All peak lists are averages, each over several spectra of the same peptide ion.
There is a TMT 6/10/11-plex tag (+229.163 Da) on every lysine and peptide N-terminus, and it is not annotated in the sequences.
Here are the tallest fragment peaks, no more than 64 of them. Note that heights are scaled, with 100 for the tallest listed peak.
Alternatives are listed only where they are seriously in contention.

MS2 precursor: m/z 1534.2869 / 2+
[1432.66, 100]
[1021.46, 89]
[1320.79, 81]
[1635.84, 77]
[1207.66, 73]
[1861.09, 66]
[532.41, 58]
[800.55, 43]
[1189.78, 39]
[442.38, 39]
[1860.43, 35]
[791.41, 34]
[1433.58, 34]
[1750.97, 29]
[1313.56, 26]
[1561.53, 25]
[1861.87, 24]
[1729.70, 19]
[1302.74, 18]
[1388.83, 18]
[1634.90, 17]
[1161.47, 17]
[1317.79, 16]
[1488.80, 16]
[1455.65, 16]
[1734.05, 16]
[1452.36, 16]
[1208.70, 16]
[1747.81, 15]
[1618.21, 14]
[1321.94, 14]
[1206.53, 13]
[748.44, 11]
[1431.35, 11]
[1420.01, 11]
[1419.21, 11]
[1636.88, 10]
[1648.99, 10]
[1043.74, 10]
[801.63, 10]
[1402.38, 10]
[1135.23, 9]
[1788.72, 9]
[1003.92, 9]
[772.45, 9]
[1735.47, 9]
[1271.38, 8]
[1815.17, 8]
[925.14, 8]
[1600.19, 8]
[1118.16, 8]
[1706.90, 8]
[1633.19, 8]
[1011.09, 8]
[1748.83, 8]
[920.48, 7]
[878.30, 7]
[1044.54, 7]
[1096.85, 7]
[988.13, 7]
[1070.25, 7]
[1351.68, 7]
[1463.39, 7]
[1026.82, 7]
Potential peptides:
1. LVPFNPEYQDESVLWTESGDVGK (very strong)
Calculated mass: 3066.5592 Da | Share of listed intensity explained: 69% | Bond coverage: 13 of 22
Matched peaks: 442.38 -> b2; 532.41 -> y3; 772.45 -> a5; 791.41 -> y6; 800.55 -> b5; 801.63 -> b5 13C; 920.48 -> y7; 1021.46 -> y8; 1026.82 -> b7; 1189.78 -> b8; 1207.66 -> y9; 1208.70 -> y9 13C; 1302.74 -> y10-H2O; 1313.56 -> y21++; 1317.79 -> b9; 1320.79 -> y10; 1321.94 -> y10 13C; 1420.01 -> y11; 1432.66 -> b10; 1433.58 -> b10 13C; 1488.80 -> y12-H2O; 1635.84 -> y13; 1636.88 -> y13 13C; 1648.99 -> b12; 1747.81 -> b13; 1748.83 -> b13 13C; 1750.97 -> y14; 1861.09 -> b14

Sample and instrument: Sample: Zea mays. Precursors were fragmented using CID. Fragment m/z values are accurate only to about 0.5.